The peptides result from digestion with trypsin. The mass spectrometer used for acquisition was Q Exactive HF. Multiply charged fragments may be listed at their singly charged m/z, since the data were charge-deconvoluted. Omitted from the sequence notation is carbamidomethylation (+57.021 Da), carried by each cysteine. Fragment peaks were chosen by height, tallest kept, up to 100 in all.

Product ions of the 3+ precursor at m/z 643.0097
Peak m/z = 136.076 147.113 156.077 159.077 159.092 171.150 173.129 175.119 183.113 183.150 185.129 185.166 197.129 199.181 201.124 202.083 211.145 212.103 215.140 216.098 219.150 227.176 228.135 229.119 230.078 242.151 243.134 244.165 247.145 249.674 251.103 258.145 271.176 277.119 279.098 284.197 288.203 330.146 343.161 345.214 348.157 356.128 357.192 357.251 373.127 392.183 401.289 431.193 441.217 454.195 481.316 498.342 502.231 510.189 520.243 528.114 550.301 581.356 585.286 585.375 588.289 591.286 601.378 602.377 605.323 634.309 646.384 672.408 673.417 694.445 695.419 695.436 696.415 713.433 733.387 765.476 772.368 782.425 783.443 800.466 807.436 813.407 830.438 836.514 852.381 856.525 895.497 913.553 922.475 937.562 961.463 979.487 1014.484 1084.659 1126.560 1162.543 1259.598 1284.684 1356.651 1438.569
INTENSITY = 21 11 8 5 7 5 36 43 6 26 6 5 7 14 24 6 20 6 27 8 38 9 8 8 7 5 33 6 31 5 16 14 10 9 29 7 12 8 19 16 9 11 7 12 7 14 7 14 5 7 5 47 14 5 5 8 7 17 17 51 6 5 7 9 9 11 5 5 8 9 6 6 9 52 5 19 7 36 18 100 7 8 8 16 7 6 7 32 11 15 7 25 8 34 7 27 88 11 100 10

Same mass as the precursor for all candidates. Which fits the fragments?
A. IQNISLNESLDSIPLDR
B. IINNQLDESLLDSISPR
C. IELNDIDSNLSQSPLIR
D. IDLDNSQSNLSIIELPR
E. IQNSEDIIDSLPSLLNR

C - IELNDIDSNLSQSPLIR. Match counts for b and y ions: 3 for A, 3 for B, 13 for C, 2 for D and 2 for E.

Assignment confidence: 99%
Peak labels: y7 (800.47); y6 (713.43); y5 (585.38); y4 (498.34); y1 (175.12); b2 (243.13); y8 (913.55); a2 (215.14); int. LND (343.16); y7-NH3 (783.44); b5 (585.29); y2 (288.20); y2-NH3 (271.18); b7 (813.41); b9 (1014.48); y3 (401.29); y6-H2O (695.42); y4-NH3 (481.32); y4++ (249.67)